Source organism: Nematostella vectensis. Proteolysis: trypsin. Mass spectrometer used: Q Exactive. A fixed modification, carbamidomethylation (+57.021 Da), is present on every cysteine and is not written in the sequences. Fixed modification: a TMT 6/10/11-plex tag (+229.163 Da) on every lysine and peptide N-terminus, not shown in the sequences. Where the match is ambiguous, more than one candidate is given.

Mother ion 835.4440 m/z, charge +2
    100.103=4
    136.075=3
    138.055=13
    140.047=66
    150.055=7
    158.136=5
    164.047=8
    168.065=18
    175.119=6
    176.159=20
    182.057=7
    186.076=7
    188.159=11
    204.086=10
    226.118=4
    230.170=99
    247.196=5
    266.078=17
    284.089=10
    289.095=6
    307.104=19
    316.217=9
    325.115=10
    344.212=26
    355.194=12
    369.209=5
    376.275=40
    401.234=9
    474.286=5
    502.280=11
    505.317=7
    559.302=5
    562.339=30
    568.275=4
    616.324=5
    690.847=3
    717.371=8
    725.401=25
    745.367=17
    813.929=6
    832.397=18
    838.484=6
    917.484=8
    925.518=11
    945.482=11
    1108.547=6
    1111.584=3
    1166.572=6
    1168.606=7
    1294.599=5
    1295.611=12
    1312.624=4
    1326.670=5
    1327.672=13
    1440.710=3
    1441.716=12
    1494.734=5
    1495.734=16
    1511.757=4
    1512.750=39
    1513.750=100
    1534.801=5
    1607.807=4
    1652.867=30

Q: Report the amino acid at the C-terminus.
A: K = lysine.

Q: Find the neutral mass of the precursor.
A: That works out to 1668.873 Da: (m/z − 1.00728) × 2.

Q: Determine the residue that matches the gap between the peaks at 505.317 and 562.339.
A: Measured gap 57.022 versus residue mass 57.021: a match to glycine (G).

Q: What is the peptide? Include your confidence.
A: NGTGGESIYGEK (prob. 0.99)

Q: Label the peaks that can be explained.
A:
m/z 376.275: y1
m/z 505.317: y2
m/z 562.339: y3
m/z 725.401: y4
m/z 838.484: y5
m/z 925.518: y6
m/z 1111.584: y8
m/z 1168.606: y9
m/z 1326.670: y11
m/z 344.212: b1
m/z 401.234: b2
m/z 502.280: b3
m/z 559.302: b4
m/z 616.324: b5
m/z 745.367: b6
m/z 832.397: b7
m/z 945.482: b8
m/z 1108.547: b9
m/z 1294.599: b11
m/z 316.217: a1
m/z 474.286: a3
m/z 717.371: a6
m/z 917.484: a8
m/z 136.075: Imm-Y
m/z 230.170: intact tag

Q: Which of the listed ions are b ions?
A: b1, b2, b3, b4, b5, b6, b7, b8, b9 and b11.